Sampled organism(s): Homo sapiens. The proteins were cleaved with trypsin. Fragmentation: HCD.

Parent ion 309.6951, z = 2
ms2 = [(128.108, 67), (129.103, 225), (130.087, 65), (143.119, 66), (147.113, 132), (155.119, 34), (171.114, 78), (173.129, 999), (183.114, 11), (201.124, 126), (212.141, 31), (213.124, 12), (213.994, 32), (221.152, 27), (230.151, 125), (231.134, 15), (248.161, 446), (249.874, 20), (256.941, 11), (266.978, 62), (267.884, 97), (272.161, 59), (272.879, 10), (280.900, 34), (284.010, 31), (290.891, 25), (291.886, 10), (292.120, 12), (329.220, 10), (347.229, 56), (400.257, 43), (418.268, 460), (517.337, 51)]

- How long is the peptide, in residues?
  6 residues long.

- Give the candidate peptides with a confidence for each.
  TVAVTK (prob. 99%)

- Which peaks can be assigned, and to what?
  129.103 -> y1-H2O, 130.087 -> y1-NH3, 143.119 -> internal VA-CO, 147.113 -> y1, 171.114 -> internal VA, 173.129 -> a2, 183.114 -> b2-H2O, 201.124 -> b2, 230.151 -> y2-H2O, 231.134 -> y2-NH3, 248.161 -> y2, 272.161 -> b3, 329.220 -> y3-H2O, 347.229 -> y3, 400.257 -> y4-H2O, 418.268 -> y4, 517.337 -> y5

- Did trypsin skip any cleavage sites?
  None.

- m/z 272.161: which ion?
  The peak at m/z 272.161 comes from b3, that is, the first 3 residues (TVA), charge 1+.

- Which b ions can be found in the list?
  b2 and b3.